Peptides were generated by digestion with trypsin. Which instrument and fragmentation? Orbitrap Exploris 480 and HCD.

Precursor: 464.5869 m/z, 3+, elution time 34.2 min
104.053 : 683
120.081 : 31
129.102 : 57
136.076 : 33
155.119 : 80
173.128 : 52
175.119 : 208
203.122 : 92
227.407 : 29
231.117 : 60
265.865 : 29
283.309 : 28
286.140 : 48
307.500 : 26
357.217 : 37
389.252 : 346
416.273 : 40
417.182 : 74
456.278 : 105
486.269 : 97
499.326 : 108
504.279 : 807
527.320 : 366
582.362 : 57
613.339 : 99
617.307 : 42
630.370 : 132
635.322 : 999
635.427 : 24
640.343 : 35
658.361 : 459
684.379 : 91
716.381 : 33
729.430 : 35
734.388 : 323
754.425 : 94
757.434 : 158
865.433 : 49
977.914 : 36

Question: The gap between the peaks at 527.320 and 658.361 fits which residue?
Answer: Measured gap 131.041 versus residue mass 131.040: a match to methionine (M).

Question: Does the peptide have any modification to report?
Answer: None to report.

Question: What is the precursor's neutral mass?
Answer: In daltons, 1390.739, from (m/z − 1.00728) × 3.

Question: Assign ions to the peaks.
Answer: 175.119 y1 +R | 389.252 y3 +TL | 504.279 y4 +D | 635.322 y5 +M | 734.388 y6 +V | 865.433 y7 +M | 357.217 b3 +KID | 456.278 b4 +V | 527.320 b5 +A | 658.361 b6 +M | 757.434 b7 +V | 486.269 y4-H2O | 617.307 y5-H2O | 716.381 y6-H2O | 499.326 a5 | 630.370 a6 | 203.122 internal-MV-CO | 231.117 internal-MV | 286.140 internal-DVA | 417.182 internal-DVAM | 104.053 M immonium

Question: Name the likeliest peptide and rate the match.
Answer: KIDVAMVMDTLR
Reliability: 0.99
Alternative assignments: n/a

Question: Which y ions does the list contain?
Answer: y1, y3, y4, y5, y6 and y7.

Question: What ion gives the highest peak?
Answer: The ion y5 accounts for m/z 635.322: the last 5 residues (MDTLR), charge 1+.